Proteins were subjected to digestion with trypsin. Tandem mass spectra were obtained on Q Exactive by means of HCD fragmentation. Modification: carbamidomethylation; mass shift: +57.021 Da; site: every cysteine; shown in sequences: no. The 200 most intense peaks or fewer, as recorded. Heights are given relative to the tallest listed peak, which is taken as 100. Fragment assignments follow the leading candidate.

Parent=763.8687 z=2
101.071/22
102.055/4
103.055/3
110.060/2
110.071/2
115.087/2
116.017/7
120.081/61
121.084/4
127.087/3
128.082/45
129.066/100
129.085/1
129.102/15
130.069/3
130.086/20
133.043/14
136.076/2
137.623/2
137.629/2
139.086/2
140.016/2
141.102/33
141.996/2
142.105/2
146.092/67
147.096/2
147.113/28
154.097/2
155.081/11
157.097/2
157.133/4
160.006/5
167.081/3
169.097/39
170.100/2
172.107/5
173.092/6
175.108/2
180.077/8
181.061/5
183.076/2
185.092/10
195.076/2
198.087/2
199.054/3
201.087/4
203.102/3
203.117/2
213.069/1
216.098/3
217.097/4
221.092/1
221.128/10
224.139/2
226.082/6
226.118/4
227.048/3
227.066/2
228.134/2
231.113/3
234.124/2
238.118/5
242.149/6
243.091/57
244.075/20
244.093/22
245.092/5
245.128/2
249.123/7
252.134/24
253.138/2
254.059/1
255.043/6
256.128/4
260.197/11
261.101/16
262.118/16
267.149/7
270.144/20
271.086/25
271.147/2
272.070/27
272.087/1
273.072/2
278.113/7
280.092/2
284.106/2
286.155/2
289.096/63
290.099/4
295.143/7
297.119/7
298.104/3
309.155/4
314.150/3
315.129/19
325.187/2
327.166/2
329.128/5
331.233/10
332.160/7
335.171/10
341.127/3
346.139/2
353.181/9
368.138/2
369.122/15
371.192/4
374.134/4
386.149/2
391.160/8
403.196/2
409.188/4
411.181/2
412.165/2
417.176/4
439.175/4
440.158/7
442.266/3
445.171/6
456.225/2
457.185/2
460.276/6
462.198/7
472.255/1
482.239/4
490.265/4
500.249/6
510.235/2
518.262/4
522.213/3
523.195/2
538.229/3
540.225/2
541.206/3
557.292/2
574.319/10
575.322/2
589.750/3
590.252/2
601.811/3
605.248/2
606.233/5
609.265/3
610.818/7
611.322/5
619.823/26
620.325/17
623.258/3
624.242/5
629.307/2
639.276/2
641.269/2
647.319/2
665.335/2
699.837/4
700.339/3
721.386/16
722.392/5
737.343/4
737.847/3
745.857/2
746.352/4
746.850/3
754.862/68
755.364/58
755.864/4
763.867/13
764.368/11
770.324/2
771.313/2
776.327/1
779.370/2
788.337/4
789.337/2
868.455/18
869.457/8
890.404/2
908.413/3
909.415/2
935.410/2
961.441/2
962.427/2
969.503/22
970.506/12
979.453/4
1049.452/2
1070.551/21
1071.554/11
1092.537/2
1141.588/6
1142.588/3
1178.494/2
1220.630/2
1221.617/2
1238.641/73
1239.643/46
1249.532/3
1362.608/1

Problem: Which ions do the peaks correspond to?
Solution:
147.11: y1
260.20: y2
331.23: y3
460.28: y4
574.32: y5
721.39: y6
868.46: y7
969.50: y8
1070.55: y9
1141.59: y10
1238.64: y11
619.82: y11++
699.84: y12++
289.10: b2
386.15: b3
457.19: b4
129.10: y1-H2O
130.09: y1-NH3
442.27: y4-H2O
557.29: y5-NH3
1220.63: y11-H2O
1221.62: y11-NH3
610.82: y11-H2O++
271.09: b2-H2O
272.07: b2-NH3
368.14: b3-H2O
369.12: b3-NH3
439.18: b4-H2O
440.16: b4-NH3
540.23: b5-H2O
541.21: b5-NH3
641.27: b6-H2O
788.34: b7-H2O
935.41: b8-H2O
1049.45: b9-H2O
1178.49: b10-H2O
1249.53: b11-H2O
1362.61: b12-H2O
101.07: a1
261.10: a2
754.86: precursor-H2O++
763.87: precursor++
141.10: int PA-CO
155.08: int AT-H2O
169.10: int PA
173.09: int AT
175.11: int TT-CO
183.08: int EA-H2O
185.09: int TT-H2O
201.09: int EA
203.10: int TT
216.10: int NE-CO
221.13: int TF-CO
226.08: int NE-H2O
231.11: int TF-H2O
234.12: int FN-CO
244.09: int NE
249.12: int TF
252.13: int PAT-H2O
262.12: int FN
267.15: int FF-CO
270.14: int PAT
295.14: int FF
297.12: int NEA-H2O
315.13: int NEA
329.13: int CPA
371.19: int PATT
391.16: int FNE
409.19: int FFN
462.20: int FNEA
510.24: int TFFN
518.26: int PATTF
538.23: int FFNE
102.06: immonium E
120.08: immonium F
133.04: immonium C(cam)
121.08: immonium F M+1
142.11: int PA-CO M+1
170.10: int PA M+1
253.14: int PAT-H2O M+1
271.15: int PAT M+1
272.09: b2-H2O M+1
273.07: b2-NH3 M+1
290.10: b2 M+1
575.32: y5 M+1
611.32: y11-H2O++ M+1
620.33: y11++ M+1
700.34: y12++ M+1
722.39: y6 M+1
755.36: precursor-H2O++ M+1
755.86: precursor-H2O++ M+2
764.37: precursor++ M+1
789.34: b7-H2O M+1
869.46: y7 M+1
970.51: y8 M+1
1071.55: y9 M+1
1142.59: y10 M+1
1239.64: y11 M+1

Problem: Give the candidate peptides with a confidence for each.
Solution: QCPATTFFNEAIK
Est. probability: 99%
Alternative assignments: nothing close

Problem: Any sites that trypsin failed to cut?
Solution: Missed sites: 0.

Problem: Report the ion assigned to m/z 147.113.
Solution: m/z 147.113 is due to y1, that is, the last residue (K), charge 1+.